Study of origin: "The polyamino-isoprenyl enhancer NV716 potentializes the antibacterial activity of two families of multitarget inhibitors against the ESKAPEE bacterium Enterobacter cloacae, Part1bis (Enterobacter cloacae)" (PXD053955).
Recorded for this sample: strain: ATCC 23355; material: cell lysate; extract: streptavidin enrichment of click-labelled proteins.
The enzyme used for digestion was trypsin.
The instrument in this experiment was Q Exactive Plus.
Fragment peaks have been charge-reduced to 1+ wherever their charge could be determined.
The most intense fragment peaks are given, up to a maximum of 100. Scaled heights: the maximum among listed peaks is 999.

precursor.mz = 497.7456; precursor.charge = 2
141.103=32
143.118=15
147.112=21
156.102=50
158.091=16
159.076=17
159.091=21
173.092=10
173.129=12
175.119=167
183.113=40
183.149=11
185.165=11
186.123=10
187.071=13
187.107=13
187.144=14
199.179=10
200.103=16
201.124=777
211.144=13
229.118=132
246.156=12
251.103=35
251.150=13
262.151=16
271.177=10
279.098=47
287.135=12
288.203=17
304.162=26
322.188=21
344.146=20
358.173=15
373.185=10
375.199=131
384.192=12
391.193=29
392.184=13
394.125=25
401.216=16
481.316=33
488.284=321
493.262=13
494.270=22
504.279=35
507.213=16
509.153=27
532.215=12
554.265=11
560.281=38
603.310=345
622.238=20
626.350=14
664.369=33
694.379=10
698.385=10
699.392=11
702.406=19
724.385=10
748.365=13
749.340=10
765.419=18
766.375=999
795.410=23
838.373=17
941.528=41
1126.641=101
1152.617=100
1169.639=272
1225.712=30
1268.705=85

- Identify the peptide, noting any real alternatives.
  DIYDIAER, 99%

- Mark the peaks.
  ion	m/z
y1-NH3	158.091
y1	175.119
a2	201.124
b2	229.118
internal YD-CO	251.103
internal YD	279.098
y2-NH3	287.135
y2	304.162
y3-NH3	358.173
y3	375.199
b3	392.184
y4	488.284
b4	507.213
y5	603.310
y6-H2O	748.365
y6	766.375

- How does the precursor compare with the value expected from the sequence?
  Error in ppm: -0.1 (calculated m/z 497.7456).